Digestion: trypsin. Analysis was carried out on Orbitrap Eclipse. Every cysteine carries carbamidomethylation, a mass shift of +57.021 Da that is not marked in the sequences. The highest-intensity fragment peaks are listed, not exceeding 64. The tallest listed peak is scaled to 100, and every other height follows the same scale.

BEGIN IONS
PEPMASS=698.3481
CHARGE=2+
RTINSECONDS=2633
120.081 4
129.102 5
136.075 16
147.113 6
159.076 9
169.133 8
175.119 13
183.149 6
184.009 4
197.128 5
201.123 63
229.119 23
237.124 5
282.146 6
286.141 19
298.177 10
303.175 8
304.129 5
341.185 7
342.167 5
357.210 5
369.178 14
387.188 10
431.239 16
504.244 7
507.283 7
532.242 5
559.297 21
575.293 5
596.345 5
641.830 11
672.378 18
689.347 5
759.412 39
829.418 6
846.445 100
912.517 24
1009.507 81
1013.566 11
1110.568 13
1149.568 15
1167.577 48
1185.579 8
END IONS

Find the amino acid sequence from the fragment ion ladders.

Precursor at m/z 698.3481 and 2+, hence neutral mass 1394.682 Da.

y series from the C-terminal end, starting value H2O + H+ (19.018):
y1 175.119: +156.101 = R
y2 303.175: +128.056 = Q
y3 431.239: +128.064 = Q
y4 559.297: +128.058 = Q
y5 672.378: +113.081 = L/I
y6 759.412: +87.034 = S
y7 846.445: +87.033 = S
y8 1009.507: +163.062 = Y
y10 1167.577: +158.070 = a gap that fits A + S, or G + T (order open)
Last y -> MH+ (whole peptide): 228.11 = a gap that fits D + L/I, or E + V, or M + P (order open)

Reading the b ions from the N-terminus, with a proton (1.007) as the start:
b2 229.119: +228.112 = a gap that fits D + L/I, or E + V, or M + P (order open)
b3 286.141: +57.022 = G
b4 387.188: +101.047 = T

These singly charged ions give only part of the sequence: [228.112]GTYSSLQQQR. I and L are not distinguished.

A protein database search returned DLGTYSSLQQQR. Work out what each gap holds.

228.112: DL, 228.111 by calculation
Calculated mass 1394.679 Da; observed 1394.682 Da.

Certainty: secure, 99%
Interpreted peaks: imm(Y) at 136.075, internal GT at 159.076, y1 at 175.119, a2 at 201.123, b2 at 229.119, b3 at 286.141, y2 at 303.175, b4-H2O at 369.178, b4 at 387.188, y3 at 431.239, b5-H2O at 532.242, y4 at 559.297, y10-H2O(2+) at 575.293, y5 at 672.378, precursor-H2O(2+) at 689.347, y6 at 759.412, y7-NH3 at 829.418, y7 at 846.445, y8 at 1009.507, y10-H2O at 1149.568, y10 at 1167.577